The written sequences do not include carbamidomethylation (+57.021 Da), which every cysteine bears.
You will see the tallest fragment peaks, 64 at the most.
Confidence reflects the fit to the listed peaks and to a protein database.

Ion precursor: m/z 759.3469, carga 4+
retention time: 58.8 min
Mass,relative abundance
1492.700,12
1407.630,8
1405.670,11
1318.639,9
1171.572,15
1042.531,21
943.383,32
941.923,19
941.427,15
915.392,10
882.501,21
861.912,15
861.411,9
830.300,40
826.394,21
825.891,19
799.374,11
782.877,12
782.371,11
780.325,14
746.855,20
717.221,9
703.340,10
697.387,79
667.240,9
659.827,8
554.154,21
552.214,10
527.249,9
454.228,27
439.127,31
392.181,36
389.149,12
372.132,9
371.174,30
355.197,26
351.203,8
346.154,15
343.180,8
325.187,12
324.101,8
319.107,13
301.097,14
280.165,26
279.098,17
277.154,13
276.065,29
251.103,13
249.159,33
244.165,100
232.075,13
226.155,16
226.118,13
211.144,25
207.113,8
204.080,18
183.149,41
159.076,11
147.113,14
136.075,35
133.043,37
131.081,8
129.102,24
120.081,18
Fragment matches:
y1 +K 147.113
y2 +P 244.165
y6 697.387
y8 +GK 882.501
y9 +C 1042.531
y10 +E 1171.572
y11 +F 1318.639
y11²⁺ 659.827
y12 +S 1405.670
y12²⁺ 703.340
y13 +S 1492.700
y13²⁺ 746.855
y14²⁺ +A 782.371
y15²⁺ +S 825.891
y16²⁺ +A 861.411
y17²⁺ +C 941.427
b2 +LY 277.154
b3 +D 392.181
b6 +YCD 830.300
b7 +I 943.383
y1-H2O 129.102
y2-H2O 226.155
y3-H2O 355.197
a2 249.159
a7 915.392
internal AS-CO 131.081
internal AS 159.076
internal IP-CO 183.149
internal CA-CO 204.080
internal IP 211.144
internal PQ 226.118
internal CA 232.075
internal YD-CO 251.103
internal CD 276.065
internal YD 279.098
internal CAS-H2O 301.097
internal CAS 319.107
internal YC 324.101
internal PQV 325.187
internal CGK 346.154
internal PLC 371.174
internal CDI 389.149
internal DYC 439.127
internal PQVE 454.228
internal YCDI 552.214
internal DYCD 554.154
immonium F 120.081
immonium C(cam) 133.043
immonium Y 136.075
y14²⁺ iso1 782.877
y15²⁺ iso1 826.394
y16²⁺ iso1 861.912
y17²⁺ iso1 941.923
Matches:
  LYDYCDIPLCASASSFECGKPQVEPK [99%]
Modified residues: only the fixed ones
Monoisotopic mass: 3033.3558 Da
Precursor error: +0.9 ppm
Intensity explained: 91%
Bond coverage: 17 of 25
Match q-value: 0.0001
Protein match: Plasminogen (Plg, P20918)
Organism: Mus musculus
Neutral mass: 3033.358 Da

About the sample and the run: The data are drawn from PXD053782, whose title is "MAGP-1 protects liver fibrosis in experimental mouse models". The sample derives from Mus musculus. The sample: material: liver extracellular matrix scaffold; genotype: wild type (Mfap2+/+ littermate); treatment: carbon tetrachloride (CCl4) injection; time: 8 weeks of CCl4; extract: decellularized insoluble matrix, in-solution digest. Digest: trypsin. Instrument and fragmentation method: LTQ Orbitrap Elite, HCD.